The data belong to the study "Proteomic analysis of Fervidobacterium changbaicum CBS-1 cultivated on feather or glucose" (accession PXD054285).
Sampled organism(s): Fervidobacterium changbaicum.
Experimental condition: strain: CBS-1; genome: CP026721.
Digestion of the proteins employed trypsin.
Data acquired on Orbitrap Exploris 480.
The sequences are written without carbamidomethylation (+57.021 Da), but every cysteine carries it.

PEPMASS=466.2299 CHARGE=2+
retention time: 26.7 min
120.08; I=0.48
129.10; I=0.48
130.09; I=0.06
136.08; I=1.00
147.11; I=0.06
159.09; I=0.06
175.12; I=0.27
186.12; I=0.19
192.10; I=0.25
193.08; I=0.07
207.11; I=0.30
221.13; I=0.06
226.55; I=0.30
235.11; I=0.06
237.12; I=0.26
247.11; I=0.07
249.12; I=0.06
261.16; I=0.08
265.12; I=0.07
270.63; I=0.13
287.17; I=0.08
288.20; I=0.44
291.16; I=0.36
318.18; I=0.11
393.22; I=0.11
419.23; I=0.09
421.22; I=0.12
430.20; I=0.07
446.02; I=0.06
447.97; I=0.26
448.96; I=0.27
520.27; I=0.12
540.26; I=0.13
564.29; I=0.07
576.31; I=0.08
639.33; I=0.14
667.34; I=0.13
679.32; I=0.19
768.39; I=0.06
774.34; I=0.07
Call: YTFTTGKN
Match confidence: 95%
Mods: none
Molecular formula: C42H62N10O14
Mass error: +0.6 ppm
Backbone bonds with an ion: 6 of 7
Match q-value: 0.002
Termini: one end was not made by the enzyme
Order not shown by the fragments: K7-N8
Peak assignments: imm. F 120.08; imm. Y 136.08; a2 237.12; b2-H2O 247.11; y2 261.16; b2 265.12; TGK internal 287.17; y3 318.18; y4 419.23; y5 520.27; y6 667.34; y7 768.39